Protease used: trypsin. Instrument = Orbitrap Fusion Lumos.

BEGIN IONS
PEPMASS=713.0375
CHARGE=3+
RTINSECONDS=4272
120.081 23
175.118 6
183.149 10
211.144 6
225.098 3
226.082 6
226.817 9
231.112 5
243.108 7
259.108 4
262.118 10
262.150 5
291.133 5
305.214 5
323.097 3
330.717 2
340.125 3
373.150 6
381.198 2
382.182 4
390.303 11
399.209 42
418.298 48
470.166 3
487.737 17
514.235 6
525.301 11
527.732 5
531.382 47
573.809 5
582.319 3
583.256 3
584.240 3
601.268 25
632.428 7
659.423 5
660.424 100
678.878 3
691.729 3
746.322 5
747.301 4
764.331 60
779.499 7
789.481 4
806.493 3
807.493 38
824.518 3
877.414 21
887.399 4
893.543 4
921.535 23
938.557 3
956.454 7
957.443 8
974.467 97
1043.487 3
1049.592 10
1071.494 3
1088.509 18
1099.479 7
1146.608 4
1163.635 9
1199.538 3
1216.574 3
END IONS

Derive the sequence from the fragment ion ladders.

Precursor m/z 713.0375, charge 3+, neutral mass 2136.091 Da.

y-ion ladder, read starting at the C-terminus, from H2O plus a proton (19.018):
y1 175.118: +156.100 = R
y2 262.150: +87.032 = S
y3 399.209: +137.059 = H
y4 514.235: +115.026 = D
y5 601.268: +87.033 = S
y6 764.331: +163.063 = Y
y7 877.414: +113.083 = L/I
y8 974.467: +97.053 = P
y9 1088.509: +114.042 = N
y10 1216.574: +128.065 = Q
The gap from the last y ion to the whole peptide (MH+) is 920.52, which corresponds to a gap that this step does not resolve

b ladder (N-terminus first), start = proton (1.007):
b1 418.298: +417.291 = L/I with the terminal +304.21
b2 531.382: +113.084 = L/I
b3 660.424: +129.042 = E
b4 807.493: +147.069 = F
b5 921.535: +114.042 = N
b6 1049.592: +128.057 = Q
b7 1163.635: +114.043 = N

Record: peptide [TMTpro]-IIEFNQNPLYSDHSR, matched; mass 2136.092 Da, calculated. The mass differences alone cannot distinguish L from I.

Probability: 0.99
Fragment assignments: 120.081 imm F | 175.118 y1 | 183.149 int(PL-CO) | 211.144 int(PL) | 225.098 int(HS) | 243.108 int(NQ) | 262.118 int(FN) | 262.150 y2 | 305.214 whole tag | 340.125 int(SDH) | 381.198 y3-H2O | 382.182 y3-NH3 | 390.303 a1 | 399.209 y3 | 418.298 b1 | 487.737 y8(2+) | 514.235 y4 | 531.382 b2 | 583.256 y5-H2O | 584.240 y5-NH3 | 601.268 y5 | 632.428 a3 | 660.424 b3 | 746.322 y6-H2O | 747.301 y6-NH3 | 764.331 y6 | 779.499 a4 | 789.481 b4-H2O | 807.493 b4 | 877.414 y7 | 893.543 a5 | 921.535 b5 | 956.454 y8-H2O | 957.443 y8-NH3 | 974.467 y8 | 1049.592 b6 | 1088.509 y9 | 1146.608 b7-NH3 | 1163.635 b7 | 1199.538 y10-NH3 | 1216.574 y10